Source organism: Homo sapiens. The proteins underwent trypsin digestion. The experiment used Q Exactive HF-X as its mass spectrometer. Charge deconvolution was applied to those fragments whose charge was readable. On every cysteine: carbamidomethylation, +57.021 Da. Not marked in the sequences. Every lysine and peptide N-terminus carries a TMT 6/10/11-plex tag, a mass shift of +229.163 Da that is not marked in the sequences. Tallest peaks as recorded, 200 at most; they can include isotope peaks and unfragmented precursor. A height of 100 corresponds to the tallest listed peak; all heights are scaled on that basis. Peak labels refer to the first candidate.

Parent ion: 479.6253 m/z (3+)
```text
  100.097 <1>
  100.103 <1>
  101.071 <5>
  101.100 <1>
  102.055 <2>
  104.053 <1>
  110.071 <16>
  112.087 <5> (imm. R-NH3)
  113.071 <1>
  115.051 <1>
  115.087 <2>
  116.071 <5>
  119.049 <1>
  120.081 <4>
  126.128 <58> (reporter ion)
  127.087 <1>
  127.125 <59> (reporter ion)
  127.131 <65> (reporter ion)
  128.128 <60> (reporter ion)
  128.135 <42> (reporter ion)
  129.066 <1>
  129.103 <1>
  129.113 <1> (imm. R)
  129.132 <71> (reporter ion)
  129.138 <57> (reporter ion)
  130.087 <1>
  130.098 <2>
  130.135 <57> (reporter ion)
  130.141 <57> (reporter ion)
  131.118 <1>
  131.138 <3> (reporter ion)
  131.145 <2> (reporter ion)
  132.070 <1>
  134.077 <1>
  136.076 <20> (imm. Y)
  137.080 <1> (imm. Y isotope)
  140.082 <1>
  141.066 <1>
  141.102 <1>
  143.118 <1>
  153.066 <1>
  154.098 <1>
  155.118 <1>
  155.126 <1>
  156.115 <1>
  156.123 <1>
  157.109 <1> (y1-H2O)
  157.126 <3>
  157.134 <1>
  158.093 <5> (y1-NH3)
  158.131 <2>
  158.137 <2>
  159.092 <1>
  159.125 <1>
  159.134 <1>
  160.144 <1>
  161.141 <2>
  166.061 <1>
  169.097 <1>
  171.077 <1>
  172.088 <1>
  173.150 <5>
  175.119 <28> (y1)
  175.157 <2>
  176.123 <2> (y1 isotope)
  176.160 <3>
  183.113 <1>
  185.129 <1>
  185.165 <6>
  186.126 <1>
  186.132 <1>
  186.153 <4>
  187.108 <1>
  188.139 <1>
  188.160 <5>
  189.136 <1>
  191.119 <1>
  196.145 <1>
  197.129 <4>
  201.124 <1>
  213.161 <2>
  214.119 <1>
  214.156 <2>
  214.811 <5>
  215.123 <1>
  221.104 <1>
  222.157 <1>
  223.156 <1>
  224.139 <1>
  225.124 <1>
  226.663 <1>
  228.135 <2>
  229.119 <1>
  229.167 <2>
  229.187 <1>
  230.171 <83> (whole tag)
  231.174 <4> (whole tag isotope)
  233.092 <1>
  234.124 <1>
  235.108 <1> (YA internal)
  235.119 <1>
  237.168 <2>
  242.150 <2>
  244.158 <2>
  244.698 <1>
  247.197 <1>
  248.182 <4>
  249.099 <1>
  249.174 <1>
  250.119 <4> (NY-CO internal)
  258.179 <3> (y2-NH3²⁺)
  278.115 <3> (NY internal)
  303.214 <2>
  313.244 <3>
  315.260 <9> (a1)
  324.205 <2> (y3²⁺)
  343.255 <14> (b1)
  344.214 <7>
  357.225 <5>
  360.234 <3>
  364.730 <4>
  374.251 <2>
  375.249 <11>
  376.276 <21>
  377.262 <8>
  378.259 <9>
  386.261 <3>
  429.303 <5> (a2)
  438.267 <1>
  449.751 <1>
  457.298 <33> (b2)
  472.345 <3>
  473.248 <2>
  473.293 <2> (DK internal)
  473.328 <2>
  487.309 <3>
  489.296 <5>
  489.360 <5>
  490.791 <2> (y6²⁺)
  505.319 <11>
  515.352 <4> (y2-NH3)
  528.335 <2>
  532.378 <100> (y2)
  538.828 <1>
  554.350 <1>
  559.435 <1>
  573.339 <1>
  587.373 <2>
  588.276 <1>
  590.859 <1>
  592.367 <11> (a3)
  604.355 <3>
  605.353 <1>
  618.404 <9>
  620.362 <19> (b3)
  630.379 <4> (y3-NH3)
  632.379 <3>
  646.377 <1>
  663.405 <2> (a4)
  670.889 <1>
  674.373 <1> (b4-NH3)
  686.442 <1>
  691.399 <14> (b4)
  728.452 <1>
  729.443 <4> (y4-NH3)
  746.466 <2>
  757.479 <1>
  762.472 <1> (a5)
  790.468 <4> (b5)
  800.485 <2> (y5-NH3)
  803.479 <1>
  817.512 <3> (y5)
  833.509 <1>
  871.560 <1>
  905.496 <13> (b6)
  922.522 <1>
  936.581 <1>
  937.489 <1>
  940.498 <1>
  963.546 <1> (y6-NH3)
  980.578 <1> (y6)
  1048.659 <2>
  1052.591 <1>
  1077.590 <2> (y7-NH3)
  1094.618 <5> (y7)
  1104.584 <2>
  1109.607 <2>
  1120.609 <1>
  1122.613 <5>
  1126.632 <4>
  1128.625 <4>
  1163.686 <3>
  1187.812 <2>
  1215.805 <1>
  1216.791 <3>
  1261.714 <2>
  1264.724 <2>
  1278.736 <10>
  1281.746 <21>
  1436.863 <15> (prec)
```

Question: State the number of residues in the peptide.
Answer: Peptide length = 8 residues.

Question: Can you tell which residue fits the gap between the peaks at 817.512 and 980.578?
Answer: Spacing 163.066 -> tyrosine (Y), residue mass 163.063.

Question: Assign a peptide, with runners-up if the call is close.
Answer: LNYAVDKR
Reliability: 0.99

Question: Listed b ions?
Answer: b1, b2, b3, b4, b5 and b6.

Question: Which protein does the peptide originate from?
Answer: ESF1 homolog (ESF1, Q9H501), residues 49 to 56.

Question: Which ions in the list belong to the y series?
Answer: y1, y2, y3, y5, y6 and y7.